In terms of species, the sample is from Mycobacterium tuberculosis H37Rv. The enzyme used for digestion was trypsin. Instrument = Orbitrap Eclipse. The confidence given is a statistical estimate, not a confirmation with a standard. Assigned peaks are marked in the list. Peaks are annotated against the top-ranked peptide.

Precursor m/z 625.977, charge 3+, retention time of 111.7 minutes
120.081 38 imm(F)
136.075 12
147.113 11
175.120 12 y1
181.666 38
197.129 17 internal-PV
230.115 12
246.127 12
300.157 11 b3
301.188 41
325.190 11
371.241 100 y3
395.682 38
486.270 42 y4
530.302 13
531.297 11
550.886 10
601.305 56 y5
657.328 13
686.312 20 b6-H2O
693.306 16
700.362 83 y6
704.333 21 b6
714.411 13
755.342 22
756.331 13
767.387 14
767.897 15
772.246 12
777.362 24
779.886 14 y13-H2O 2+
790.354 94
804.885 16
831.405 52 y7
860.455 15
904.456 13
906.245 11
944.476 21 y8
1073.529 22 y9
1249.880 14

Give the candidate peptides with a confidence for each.
1. EAVEQFVELMVDDPVR 99%

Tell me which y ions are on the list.
y1, y3, y4, y5, y6, y7, y8 and y9.